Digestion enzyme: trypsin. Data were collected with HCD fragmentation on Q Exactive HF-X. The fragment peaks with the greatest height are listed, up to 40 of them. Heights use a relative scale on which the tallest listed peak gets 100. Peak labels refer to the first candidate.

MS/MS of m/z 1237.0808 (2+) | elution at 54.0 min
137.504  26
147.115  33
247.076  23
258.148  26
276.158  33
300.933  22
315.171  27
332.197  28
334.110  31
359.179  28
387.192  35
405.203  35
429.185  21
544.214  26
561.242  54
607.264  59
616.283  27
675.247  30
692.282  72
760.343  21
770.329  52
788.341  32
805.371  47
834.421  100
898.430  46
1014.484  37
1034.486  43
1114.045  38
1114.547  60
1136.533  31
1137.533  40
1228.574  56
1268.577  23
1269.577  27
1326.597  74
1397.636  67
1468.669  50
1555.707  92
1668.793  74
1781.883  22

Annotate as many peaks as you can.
{"y1": 147.12, "b2": 247.08, "y2-H2O": 258.15, "y2": 276.16, "internal SLN": 315.17, "b3": 334.11, "internal LNM": 359.18, "y3-H2O": 387.19, "y3": 405.20, "b4-H2O": 429.19, "b5-NH3": 544.21, "b5": 561.24, "y5": 607.26, "b6": 692.28, "y6": 770.33, "b7-NH3": 788.34, "b7": 805.37, "y7": 898.43, "y20^2+": 1114.05, "y20^2+ isotope": 1114.55, "precursor-NH3^2+": 1228.57, "y10": 1269.58, "y11": 1326.60, "y12": 1397.64, "y13": 1468.67, "y14": 1555.71, "y15": 1668.79, "y16": 1781.88}

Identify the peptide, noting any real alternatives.
MDSLNMILSAAGQQDKYSDEEK
Confidence: very high

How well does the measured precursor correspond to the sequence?
m/z calculated: 1237.0647. Resulting error: +13.0 ppm.

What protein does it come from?
Beta-phosphoglucomutase (pgmB, A0AB35G1B1, Leuconostoc gelidum), residues 54 to 75; the same sequence is also encoded elsewhere (other genes: 1).